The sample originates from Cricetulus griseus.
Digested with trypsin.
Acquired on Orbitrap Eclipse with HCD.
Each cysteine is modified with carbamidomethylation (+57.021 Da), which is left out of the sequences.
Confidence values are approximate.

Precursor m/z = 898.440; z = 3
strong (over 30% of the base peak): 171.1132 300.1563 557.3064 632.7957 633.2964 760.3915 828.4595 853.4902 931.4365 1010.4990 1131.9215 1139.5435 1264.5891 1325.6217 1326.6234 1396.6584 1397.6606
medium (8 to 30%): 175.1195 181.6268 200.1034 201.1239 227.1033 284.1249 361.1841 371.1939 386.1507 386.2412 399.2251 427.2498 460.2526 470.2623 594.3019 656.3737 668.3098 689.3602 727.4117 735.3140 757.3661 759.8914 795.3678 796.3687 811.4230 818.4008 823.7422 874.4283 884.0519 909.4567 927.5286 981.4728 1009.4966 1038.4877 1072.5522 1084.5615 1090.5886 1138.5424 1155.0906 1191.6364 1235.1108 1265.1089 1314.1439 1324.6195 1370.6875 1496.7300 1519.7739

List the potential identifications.
FGQECLPVPCQWTYVTAVPSTPR
Estimated confidence: 99%

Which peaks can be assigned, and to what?
175.12 -> y1, 460.25 -> y4, 557.31 -> y5, 656.37 -> y6, 727.41 -> y7, 828.46 -> y8, 927.53 -> y9, 1090.59 -> y10, 1191.64 -> y11, 689.36 -> y12 2+, 735.31 -> b6, 931.44 -> b8, 1265.11 -> y22-NH3 2+, 386.15 -> internal-PCQ
Further peaks fit a co-eluting peptide: AVEVAWETLQEEFSR, charge 2, m/z 897.44; its peaks: 171.11 -> b2, 300.16 -> b3, 399.23 -> b4, 470.26 -> b5, 795.37 -> y6, 1009.50 -> y8, 1138.54 -> y9, 1324.62 -> y10